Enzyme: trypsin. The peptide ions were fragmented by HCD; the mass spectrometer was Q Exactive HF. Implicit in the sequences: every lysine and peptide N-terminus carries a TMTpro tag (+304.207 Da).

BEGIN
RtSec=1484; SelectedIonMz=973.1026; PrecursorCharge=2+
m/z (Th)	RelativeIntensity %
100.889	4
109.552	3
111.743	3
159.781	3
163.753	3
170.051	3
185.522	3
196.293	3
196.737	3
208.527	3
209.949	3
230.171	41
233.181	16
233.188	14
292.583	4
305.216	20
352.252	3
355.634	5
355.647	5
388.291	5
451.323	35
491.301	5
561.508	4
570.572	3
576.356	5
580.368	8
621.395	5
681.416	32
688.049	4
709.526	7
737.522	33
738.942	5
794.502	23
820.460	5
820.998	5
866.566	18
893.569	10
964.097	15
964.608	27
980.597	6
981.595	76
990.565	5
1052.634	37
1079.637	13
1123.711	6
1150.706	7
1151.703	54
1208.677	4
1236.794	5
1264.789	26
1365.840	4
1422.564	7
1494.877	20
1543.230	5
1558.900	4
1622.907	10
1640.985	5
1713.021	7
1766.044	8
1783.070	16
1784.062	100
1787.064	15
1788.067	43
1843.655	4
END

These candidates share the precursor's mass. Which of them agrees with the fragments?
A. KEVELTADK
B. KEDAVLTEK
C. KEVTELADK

Which one? B, KEDAVLTEK.

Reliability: 99%
Labelled peaks:
- y1, 451.323
- y2, 580.368
- y3, 681.416
- y4, 794.502
- y5, 893.569
- y6, 964.608
- y7, 1079.637
- y8, 1208.677
- b1, 737.522
- b2, 866.566
- b3, 981.595
- b4, 1052.634
- b5, 1151.703
- b5^2, 576.356
- b6, 1264.789
- b7, 1365.840
- b8, 1494.877
- b8-18^2, 738.942
- a1, 709.526
- a5, 1123.711
- a6, 1236.794
- parent-18^2, 964.097
- cleaved tag, 305.216